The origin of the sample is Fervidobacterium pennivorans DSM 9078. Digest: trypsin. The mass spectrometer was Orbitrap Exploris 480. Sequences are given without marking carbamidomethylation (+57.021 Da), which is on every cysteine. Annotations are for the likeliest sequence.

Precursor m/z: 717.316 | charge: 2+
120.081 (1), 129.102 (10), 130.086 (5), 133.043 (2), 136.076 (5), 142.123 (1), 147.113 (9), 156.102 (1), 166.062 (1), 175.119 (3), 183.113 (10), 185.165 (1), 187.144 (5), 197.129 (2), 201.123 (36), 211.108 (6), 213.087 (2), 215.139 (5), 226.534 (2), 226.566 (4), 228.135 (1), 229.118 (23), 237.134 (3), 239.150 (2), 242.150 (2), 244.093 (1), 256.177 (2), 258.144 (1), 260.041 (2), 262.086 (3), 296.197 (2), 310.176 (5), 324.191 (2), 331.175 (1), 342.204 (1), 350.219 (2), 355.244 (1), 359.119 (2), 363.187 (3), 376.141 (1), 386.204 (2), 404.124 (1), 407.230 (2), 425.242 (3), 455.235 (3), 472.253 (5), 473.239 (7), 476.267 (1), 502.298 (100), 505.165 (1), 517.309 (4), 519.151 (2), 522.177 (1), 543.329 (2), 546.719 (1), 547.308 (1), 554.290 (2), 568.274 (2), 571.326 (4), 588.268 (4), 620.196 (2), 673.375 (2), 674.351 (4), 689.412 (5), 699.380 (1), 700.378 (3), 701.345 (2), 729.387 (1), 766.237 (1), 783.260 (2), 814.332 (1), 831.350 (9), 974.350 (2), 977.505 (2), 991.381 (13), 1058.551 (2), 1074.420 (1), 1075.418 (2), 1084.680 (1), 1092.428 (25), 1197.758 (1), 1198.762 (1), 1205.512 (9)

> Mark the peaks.
mz,ion
147.113,y(1) +K
310.176,y(2) +Y
473.239,y(3) +Y
588.268,y(4) +D
831.350,y(6) +NE
991.381,y(7) +C
1092.428,y(8) +T
546.719,y(8)++
1205.512,y(9) +I
229.118,b(2) +EV
342.204,b(3) +I
129.102,y(1)-H2O
130.086,y(1)-NH3
814.332,y(6)-NH3
974.350,y(7)-NH3
1074.420,y(8)-H2O
211.108,b(2)-H2O
324.191,b(3)-H2O
425.242,b(4)-H2O
201.123,a(2)
187.144,internal-IT-CO
197.129,internal-IT-H2O
215.139,internal-IT
244.093,internal-NE
262.086,internal-TC
359.119,internal-NED
404.124,internal-CNE
519.151,internal-CNED
133.043,Imm-C(cam)
136.076,Imm-Y

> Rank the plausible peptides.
{"EVITCNEDYYK": "firm"}

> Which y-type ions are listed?
y1, y2, y3, y4, y6, y7, y8 and y9.